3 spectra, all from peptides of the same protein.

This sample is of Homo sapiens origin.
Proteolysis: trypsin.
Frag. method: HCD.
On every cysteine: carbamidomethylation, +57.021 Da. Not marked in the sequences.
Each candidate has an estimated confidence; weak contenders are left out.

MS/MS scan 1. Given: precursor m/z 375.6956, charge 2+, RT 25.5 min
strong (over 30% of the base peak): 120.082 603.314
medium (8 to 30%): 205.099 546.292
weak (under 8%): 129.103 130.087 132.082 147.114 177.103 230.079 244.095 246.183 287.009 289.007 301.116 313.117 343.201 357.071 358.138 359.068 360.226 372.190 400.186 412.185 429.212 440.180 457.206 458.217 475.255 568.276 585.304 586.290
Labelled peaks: 120.08: imm. F, 603.31: y6, 546.29: y5, 205.10: b2, 177.10: a2, 475.26: y4, 360.23: y3, 358.14: internal GADN, 147.11: y1, 301.12: internal ADN, 246.18: y2, 230.08: internal DN, 129.10: y1-18, 130.09: y1-17, 586.29: y6-17, 343.20: y3-17, 585.30: y6-18, 400.19: internal ADNV, 244.10: internal GAD
Potential peptides:
  FGADNVK 99%

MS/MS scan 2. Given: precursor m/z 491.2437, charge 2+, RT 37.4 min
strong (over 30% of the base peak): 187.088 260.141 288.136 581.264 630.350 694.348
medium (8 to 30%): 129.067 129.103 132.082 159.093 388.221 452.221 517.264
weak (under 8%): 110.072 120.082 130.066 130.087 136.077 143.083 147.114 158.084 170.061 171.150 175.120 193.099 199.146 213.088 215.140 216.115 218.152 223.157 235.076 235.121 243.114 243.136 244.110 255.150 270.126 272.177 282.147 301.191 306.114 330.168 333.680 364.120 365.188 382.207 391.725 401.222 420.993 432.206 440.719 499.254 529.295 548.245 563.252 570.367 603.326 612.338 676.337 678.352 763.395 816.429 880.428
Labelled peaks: 260.14: a2, 694.35: y6, 630.35: y6-64, 288.14: b2, 581.26: y5, 452.22: y4, 517.26: y5-64, 388.22: y4-64, 129.10: y1-18, 159.09: imm. W, 218.15: y2, 563.25: y5-18, 432.21: y7-17^2, 147.11: y1, 365.19: y3, 676.34: y6-18, 816.43: y7-64, 880.43: y7, 330.17: internal LES, 270.13: b2-18, 130.09: y1-17, 243.14: internal LE, 235.08: internal SM[+15.9949], 440.72: y7^2, 215.14: internal LE-28, 301.19: y3-64, 401.22: b3, 364.12: internal ESM[+15.9949], 306.11: internal SM[+15.9949]A
Potential peptides:
  TWLESM[+15.9949]AK 99%

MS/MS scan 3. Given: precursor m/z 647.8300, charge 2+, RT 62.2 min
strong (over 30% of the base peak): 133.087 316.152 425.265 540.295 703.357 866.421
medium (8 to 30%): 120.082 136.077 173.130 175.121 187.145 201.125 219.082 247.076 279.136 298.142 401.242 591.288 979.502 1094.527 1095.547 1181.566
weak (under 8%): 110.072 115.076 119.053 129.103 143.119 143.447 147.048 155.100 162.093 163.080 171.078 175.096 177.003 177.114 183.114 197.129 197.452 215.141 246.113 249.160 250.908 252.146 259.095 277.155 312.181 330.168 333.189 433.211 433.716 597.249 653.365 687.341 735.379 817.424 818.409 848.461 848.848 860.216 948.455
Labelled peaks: 866.42: y6, 703.36: y5, 316.15: b3, 425.27: y3, 540.30: y4, 1094.53: y8, 175.12: y1, 979.50: y7, 201.13: b2, 298.14: b3-18, 136.08: imm. Y, 1181.57: y9, 173.13: a2, 591.29: y9^2, 312.18: y2, 433.72: y6^2, 110.07: imm. H, 249.16: internal LY-28, 183.11: b2-18, 277.16: internal LY
Potential peptides:
  LSDLYYDIHR 99%

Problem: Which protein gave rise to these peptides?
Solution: Dedicator of cytokinesis protein 10 (DOCK10, Q96BY6).